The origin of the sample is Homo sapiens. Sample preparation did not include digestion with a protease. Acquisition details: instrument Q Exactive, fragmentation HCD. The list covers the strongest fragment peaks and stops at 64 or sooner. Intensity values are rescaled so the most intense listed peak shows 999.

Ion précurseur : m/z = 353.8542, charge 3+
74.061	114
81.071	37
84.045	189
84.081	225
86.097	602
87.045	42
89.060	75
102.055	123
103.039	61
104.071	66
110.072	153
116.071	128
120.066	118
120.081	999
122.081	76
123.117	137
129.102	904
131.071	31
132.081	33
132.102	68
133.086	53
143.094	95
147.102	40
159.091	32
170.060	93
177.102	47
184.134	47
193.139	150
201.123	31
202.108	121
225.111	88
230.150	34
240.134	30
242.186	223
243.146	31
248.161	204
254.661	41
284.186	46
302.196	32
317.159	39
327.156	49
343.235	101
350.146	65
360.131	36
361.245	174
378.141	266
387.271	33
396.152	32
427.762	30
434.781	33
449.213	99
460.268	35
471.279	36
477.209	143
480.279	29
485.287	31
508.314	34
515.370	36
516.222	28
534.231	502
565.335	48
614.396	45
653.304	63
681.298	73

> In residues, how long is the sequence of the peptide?
9 residues in total.

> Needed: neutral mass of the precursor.
Neutral mass = 3 × (m/z − 1.00728) = 1058.541 Da.

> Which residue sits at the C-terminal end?
Threonine, T.

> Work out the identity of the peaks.
120.066: y1+, 248.161: y2+, 361.245: y3+, 508.314: y4+, 254.661: y4++, 565.335: y5+, 396.152: b3+, 230.150: y2-H2O+, 116.071: y2-NH3++, 343.235: y3-H2O+, 378.141: b3-H2O+, 477.209: b4-H2O+, 534.231: b5-H2O+, 681.298: b6-H2O+, 102.055: a1+, 242.186: internal LK, 74.061: imm. T, 84.045: imm. E-H2O, 84.081: imm. K-NH3, 86.097: imm. L/I, 110.072: imm. H, 120.081: imm. F

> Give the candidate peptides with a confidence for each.
EEHVGFLKT - secure

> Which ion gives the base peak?
m/z 120.081 is labelled imm. F, which refers to the immonium ion of phenylalanine.

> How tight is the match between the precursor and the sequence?
Theory gives m/z 353.8538; the error is then +1.0 ppm.